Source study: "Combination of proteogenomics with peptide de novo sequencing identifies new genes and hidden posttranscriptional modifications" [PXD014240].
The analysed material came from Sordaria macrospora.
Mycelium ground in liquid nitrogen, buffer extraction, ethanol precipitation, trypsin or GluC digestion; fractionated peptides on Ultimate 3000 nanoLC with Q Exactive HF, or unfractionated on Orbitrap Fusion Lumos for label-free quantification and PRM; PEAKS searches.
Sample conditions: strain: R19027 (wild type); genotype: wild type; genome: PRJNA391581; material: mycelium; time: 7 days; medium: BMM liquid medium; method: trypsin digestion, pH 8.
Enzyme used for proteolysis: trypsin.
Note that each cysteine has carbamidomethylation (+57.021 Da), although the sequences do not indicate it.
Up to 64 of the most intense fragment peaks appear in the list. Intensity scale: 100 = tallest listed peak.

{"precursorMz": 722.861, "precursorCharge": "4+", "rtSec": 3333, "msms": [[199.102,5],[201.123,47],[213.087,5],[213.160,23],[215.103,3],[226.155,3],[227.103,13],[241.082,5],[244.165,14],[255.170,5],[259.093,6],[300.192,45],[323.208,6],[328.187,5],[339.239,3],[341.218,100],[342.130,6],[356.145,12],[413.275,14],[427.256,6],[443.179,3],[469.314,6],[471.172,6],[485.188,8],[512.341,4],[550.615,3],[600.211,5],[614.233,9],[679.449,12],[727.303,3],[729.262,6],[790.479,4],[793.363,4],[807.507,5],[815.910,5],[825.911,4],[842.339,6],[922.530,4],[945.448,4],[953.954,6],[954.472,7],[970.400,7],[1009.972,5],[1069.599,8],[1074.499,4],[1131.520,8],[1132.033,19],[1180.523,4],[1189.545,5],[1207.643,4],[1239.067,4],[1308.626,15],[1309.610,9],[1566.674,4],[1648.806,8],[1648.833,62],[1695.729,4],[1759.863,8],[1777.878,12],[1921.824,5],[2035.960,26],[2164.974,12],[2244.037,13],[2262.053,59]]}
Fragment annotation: b2 (201.123), internal-DP (213.087), internal-IV (213.160), internal-VD (215.103), y2-H2O (226.155), internal-PE (227.103), internal-EE-H2O (241.082), y2 (244.165), internal-EE (259.093), b3 (300.192), y3-H2O (323.208), internal-IVD (328.187), internal-PLK (339.239), y3 (341.218), internal-DPE (342.130), internal-PEE (356.145), b4 (413.275), internal-VIVD (427.256), internal-EEPS (443.179), y4 (469.314), internal-DPEE (471.172), internal-PEEE (485.188), b5 (512.341), internal-PEEEE (614.233), y6 (679.449), internal-PSEEHF (727.303), y7-NH3 (790.479), y7 (807.507), y14-H2O++ (815.910), y8 (922.530), y16-NH3++ (945.448), y16++ (953.954), y17-NH3++ (1009.972), y9 (1069.599), y18-NH3++ (1074.499), y19++ (1131.520), y20-NH3++ (1180.523), y14 (1648.833), y15-H2O (1759.863), y15 (1777.878), y17 (2035.960), y19-H2O (2244.037), y19 (2262.053)
Peptide: SIVIVDPEEEEPSEEHFDQPLKPPK - high
Modified residues: none; Chemical formula: C129H198N30O45; Monoisotopic mass: 2887.4127 Da; Intensity explained: 81%; Backbone bonds with an ion: 16 of 24; Observed mass: 2887.415 Da; Stretches of unproven order: S1-I2, P7-E8, P12-H16, P20-L21, P24-K25